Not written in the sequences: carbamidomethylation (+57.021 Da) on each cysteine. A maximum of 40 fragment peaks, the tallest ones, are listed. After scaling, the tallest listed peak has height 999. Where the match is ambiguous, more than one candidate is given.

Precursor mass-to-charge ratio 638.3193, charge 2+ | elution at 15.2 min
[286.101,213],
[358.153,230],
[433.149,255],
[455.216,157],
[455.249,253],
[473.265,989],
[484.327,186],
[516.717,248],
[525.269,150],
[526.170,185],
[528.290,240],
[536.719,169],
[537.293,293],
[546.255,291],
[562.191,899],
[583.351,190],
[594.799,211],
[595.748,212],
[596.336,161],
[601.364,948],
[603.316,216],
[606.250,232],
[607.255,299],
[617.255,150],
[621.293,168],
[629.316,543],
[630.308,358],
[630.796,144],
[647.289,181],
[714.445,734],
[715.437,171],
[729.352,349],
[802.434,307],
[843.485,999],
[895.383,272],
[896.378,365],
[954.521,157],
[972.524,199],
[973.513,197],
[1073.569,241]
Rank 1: SDTEEIKPQTK, 99%
Formula: C53H90N14O22
Calculated mass: 1274.6354 Da
Bond coverage: 7 of 10
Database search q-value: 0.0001
Precursor neutral mass: 1274.624 Da
Cleavage: one end was not made by the enzyme
Order not fixed by the main ion series: P8-K11
Interpreted peaks: b3-H2O at 286.101, b4 at 433.149, y4-H2O at 455.249, y4 at 473.265, y9-H2O++ at 528.290, y9++ at 537.293, b5 at 562.191, y5-H2O at 583.351, y10++ at 594.799, y5 at 601.364, parent-H2O++ at 629.316, y6 at 714.445, y7 at 843.485, y8-H2O at 954.521, y8 at 972.524, y9 at 1073.569

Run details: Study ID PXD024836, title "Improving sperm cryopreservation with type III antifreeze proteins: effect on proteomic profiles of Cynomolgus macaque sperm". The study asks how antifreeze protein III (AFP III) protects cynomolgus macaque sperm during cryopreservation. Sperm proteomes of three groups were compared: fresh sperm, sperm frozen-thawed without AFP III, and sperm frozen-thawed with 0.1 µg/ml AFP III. Sample conditions: organism: Macaca fascicularis; material: sperm. Protein digestion was performed with trypsin. The experiment used timsTOF Pro as its mass spectrometer.